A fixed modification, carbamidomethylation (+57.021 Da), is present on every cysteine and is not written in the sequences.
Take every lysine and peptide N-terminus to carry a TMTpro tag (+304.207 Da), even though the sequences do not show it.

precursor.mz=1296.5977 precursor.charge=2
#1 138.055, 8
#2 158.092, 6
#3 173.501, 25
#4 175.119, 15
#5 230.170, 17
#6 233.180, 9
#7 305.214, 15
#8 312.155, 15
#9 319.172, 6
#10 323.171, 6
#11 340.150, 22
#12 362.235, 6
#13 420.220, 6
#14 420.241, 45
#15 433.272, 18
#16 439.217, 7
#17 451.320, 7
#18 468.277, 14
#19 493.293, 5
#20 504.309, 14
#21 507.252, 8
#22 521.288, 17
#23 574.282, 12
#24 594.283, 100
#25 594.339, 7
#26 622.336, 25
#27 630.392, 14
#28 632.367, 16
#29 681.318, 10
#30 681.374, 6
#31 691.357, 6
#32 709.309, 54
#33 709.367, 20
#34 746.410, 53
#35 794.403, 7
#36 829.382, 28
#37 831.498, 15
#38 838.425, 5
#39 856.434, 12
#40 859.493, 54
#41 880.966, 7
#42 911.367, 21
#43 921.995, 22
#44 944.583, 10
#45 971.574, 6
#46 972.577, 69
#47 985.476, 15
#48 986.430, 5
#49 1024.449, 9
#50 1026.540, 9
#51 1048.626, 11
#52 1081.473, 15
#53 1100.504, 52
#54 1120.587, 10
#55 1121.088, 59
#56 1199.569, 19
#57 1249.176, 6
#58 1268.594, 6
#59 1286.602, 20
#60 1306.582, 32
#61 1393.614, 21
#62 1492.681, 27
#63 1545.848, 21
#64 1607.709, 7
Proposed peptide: DTTSFEDVSPQGISDDSSTGSR, probability 0.99
Mods: only the fixed ones; Formula: C99[13C]7H167N27[15N]2O46; Calculated monoisotopic mass: 2591.1796 Da; Precursor mass error: +0.5 ppm; Bonds covered: 18 of 21; Protein match: Coiled coil domain containing 88A (Ccdc88a, A0ABK0LW68); Organism: Rattus norvegicus; Observed mass: 2591.181 Da; Order not fixed by the main ion series: P10-Q11, S14-D15, G20-S21
Peaks accounted for:
#1 138.055, 8 <?>
#2 158.092, 6 <y1-NH3>
#3 173.501, 25 <?>
#4 175.119, 15 <y1>
#5 230.170, 17 <?>
#6 233.180, 9 <?>
#7 305.214, 15 <whole tag>
#8 312.155, 15 <?>
#9 319.172, 6 <y3>
#10 323.171, 6 <?>
#11 340.150, 22 <?>
#12 362.235, 6 <?>
#13 420.220, 6 <y4>
#14 420.241, 45 <b1>
#15 433.272, 18 <?>
#16 439.217, 7 <?>
#17 451.320, 7 <?>
#18 468.277, 14 <?>
#19 493.293, 5 <a2>
#20 504.309, 14 <?>
#21 507.252, 8 <y5>
#22 521.288, 17 <b2>
#23 574.282, 12 <?>
#24 594.283, 100 <y6>
#25 594.339, 7 <a3>
#26 622.336, 25 <b3>
#27 630.392, 14 <?>
#28 632.367, 16 <?>
#29 681.318, 10 <?>
#30 681.374, 6 <a4>
#31 691.357, 6 <b4-H2O>
#32 709.309, 54 <y7>
#33 709.367, 20 <b4>
#34 746.410, 53 <?>
#35 794.403, 7 <?>
#36 829.382, 28 <?>
#37 831.498, 15 <?>
#38 838.425, 5 <b5-H2O>
#39 856.434, 12 <b5>
#40 859.493, 54 <?>
#41 880.966, 7 <?>
#42 911.367, 21 <y9>
#43 921.995, 22 <?>
#44 944.583, 10 <?>
#45 971.574, 6 <?>
#46 972.577, 69 <?>
#47 985.476, 15 <b6>
#48 986.430, 5 <?>
#49 1024.449, 9 <y10>
#50 1026.540, 9 <?>
#51 1048.626, 11 <?>
#52 1081.473, 15 <y11>
#53 1100.504, 52 <b7>
#54 1120.587, 10 <?>
#55 1121.088, 59 <?>
#56 1199.569, 19 <b8>
#57 1249.176, 6 <?>
#58 1268.594, 6 <b9-H2O>
#59 1286.602, 20 <b9>
#60 1306.582, 32 <y13>
#61 1393.614, 21 <y14>
#62 1492.681, 27 <y15>
#63 1545.848, 21 <?>
#64 1607.709, 7 <y16>

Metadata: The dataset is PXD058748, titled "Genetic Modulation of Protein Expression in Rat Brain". Species of origin: Rattus norvegicus. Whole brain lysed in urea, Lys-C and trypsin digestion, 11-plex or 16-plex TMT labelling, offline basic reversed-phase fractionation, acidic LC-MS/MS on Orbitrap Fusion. Recorded for this sample: material: whole brain. For digestion, trypsin was used. Acquisition: HCD on Orbitrap Fusion.